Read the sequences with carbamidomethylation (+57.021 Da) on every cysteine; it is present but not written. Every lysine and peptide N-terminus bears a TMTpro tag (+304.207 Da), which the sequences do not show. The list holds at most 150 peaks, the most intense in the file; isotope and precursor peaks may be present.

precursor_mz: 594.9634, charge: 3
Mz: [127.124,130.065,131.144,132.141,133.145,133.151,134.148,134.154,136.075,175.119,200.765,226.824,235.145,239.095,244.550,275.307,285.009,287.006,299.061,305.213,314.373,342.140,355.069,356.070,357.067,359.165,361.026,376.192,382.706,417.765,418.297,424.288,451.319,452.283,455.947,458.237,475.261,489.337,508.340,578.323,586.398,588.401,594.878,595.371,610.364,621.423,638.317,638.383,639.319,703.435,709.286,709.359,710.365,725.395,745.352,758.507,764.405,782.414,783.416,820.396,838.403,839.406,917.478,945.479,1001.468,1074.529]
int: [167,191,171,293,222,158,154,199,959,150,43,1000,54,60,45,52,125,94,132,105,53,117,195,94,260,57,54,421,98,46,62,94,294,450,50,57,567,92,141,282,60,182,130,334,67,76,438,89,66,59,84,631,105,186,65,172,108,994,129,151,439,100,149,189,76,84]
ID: FWSGYEAYVSNR, near certain, 99%
Modifications: only the fixed ones; Precursor mass error: -0.8 ppm; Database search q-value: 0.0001; Protein match: Putative dehydrogenase (Bd3161, Q6MIJ5); Protein positions: 328-339; Taxon: Bdellovibrio bacteriovorus; Order not fixed by the main ion series: W2-S3, A7-Y8, S10-N11
Peak annotations:
reporter 127.12
reporter 131.14
reporter 132.14
reporter 133.15
reporter 133.15
reporter 134.15
reporter 134.15
immonium Y 136.08
y1 175.12
tag ion 305.21
y3-NH3 359.17
y3 376.19
a1 424.29
b1 452.28
y4-NH3 458.24
y4 475.26
a2 610.36
y6 709.36
y6 M+1 710.37
b3 725.40
b4-H2O 764.41
b4 782.41
b4 M+1 783.42
y7-H2O 820.40
y7 838.40
y7 M+1 839.41
a5 917.48
b5 945.48
y8 1001.47
b6 1074.53

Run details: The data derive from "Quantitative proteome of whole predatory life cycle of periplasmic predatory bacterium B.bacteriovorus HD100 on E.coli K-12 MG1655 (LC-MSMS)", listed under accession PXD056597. The analysed material came from Bdellovibrio bacteriovorus HD100. Recorded for this sample: strain: HD100 and K-12 MG1655; material: cell pellet; genotype: wild type; medium: Ca/HEPES buffer. The protease used was trypsin. Analysis was carried out on Orbitrap Fusion Lumos.